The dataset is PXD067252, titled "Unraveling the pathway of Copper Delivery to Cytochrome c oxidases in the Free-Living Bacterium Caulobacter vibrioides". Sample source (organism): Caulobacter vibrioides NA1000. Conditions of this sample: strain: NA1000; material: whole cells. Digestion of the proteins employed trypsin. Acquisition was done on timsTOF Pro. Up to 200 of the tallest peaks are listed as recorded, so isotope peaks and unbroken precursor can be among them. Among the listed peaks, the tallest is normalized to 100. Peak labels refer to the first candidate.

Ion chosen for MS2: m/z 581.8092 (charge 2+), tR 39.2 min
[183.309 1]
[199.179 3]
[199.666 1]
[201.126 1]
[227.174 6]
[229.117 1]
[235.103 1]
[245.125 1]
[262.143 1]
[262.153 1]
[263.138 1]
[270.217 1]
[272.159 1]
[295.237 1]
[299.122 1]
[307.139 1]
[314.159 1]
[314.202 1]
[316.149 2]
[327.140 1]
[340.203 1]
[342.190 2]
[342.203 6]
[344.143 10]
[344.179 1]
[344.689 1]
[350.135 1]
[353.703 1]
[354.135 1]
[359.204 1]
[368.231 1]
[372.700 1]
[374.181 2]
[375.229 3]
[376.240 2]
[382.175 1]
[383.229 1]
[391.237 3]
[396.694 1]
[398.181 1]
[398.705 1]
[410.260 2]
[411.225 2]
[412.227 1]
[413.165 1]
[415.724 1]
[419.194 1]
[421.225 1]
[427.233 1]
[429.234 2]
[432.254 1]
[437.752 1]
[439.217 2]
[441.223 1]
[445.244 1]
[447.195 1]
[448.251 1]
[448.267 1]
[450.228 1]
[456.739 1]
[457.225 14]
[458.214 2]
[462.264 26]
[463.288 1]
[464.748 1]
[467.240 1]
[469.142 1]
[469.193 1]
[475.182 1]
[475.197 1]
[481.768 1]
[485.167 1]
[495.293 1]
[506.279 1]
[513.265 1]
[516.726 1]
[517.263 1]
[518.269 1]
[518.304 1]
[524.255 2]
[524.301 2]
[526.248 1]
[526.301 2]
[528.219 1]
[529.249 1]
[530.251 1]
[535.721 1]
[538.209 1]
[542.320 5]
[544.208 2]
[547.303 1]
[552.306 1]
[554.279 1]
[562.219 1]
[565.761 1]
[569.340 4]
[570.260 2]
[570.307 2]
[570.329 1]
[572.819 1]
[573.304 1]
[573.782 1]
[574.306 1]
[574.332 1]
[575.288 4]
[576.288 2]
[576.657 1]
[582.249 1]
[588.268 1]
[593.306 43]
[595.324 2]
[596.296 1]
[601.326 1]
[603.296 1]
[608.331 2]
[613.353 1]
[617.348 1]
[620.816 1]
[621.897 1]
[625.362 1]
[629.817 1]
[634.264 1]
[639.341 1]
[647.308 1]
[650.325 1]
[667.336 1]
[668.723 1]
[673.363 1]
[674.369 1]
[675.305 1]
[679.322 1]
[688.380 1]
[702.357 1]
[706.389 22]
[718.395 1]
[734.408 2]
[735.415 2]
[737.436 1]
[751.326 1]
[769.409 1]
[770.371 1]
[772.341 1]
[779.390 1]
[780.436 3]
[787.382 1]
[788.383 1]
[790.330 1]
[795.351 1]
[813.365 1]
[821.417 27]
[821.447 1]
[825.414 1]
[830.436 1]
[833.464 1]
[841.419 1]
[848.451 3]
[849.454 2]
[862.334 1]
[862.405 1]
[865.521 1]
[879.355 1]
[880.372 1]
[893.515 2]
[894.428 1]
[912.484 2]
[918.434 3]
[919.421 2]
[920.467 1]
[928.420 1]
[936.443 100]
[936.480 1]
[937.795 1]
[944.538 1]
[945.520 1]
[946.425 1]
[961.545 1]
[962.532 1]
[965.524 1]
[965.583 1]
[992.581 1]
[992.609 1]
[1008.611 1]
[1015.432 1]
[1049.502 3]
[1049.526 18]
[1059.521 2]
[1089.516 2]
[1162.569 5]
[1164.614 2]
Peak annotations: y2 (262.153), y3 (375.229), y4 (462.264), y5 (593.306), y6 (706.389), y7 (821.417), y8 (936.443), y9 (1049.526), b2 (227.174), b3 (342.203), b4 (457.225), b5 (570.307), b7 (788.383), y2-NH3 (245.125), y6-H2O (688.380), y6-H2O 2+ (344.689), y8-H2O (918.434), y8-NH3 (919.421), b4-H2O (439.217), b5-H2O (552.306), b7-H2O (770.371), a2 (199.179), a4 (429.234), a5 (542.320), internal ID (229.117), internal IDD (344.143), internal MSLS (419.194), internal LMSL (445.244), internal DDLM (475.182)
Candidates, best first:
  LIDDLMSLSR	almost certain
Modifications: none; Molecular formula: C49H87N13O17S; Precursor mass error: -2.2 ppm; Intensity explained: 65%; Cleavages seen: 8 of 9; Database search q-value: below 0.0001; Observed mass: 1161.604 Da; Order not fixed by the main ion series: S9-R10